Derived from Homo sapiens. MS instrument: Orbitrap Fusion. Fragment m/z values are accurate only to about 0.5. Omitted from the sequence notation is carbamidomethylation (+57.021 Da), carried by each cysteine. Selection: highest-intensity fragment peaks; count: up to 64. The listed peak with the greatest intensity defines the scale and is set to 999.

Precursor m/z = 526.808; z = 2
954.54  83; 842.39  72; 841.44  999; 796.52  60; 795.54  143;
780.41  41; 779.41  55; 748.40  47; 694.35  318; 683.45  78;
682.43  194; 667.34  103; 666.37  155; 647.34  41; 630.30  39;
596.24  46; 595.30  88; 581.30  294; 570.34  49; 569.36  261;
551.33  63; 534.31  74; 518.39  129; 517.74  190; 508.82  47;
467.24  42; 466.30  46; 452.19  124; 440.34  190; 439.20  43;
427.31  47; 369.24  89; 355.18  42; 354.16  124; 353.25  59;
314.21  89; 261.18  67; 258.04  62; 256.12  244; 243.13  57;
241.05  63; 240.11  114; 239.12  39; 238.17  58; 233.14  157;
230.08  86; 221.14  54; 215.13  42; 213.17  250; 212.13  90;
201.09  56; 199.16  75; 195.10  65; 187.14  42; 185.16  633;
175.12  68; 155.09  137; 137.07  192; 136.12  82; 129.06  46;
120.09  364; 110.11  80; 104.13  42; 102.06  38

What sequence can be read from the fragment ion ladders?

The precursor's neutral mass is 1051.601 Da, given m/z 526.808 and charge 2+.

y series from the C-terminal end, starting value H2O + H+ (19.018):
y? 155.09: +136.07 = a gap of unknown composition
y? 256.12: +101.03 = T
y? 369.24: +113.12 = L/I
y? 440.34: +71.10 = A
y? 569.36: +129.02 = E
y? 682.43: +113.07 = L/I
y? 795.54: +113.11 = L/I
Taking the last y ion from MH+ leaves 257.07 = tentatively A + W, or C(+57.02) + P, or E + K/Q, or R + T, order unknown

What the steps support is [257.07]LLEALT[136.07]; they leave the rest open. Each L may be isoleucine.

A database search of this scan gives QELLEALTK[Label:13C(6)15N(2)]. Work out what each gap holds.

The gap of 257.07 is QE, calculated 257.101.
The gap of 136.07 is K[Label:13C(6)15N(2)], calculated 136.109.
The whole peptide comes to 1051.600 Da, against 1051.601 measured.

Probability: 99%
Fragment ions: 569.36 (y5), 256.12 (y2), 682.43 (y6), 137.07 (y1-H2O), 440.34 (y4), 517.74 (precursor-H2O(2+)), 666.37 (b6-H2O), 795.54 (y7), 155.09 (y1), 354.16 (b3-NH3), 240.11 (b2-H2O), 369.24 (y3), 595.30 (b5-H2O), 230.08 (a2), 683.45 (y6 M+1), 551.33 (y5-H2O), 258.04 (b2), 796.52 (y7 M+1), 353.25 (b3-H2O), 238.17 (y2-H2O), 779.41 (b7-H2O), 570.34 (y5 M+1), 466.30 (b4-H2O), 355.18 (b3-NH3 M+1)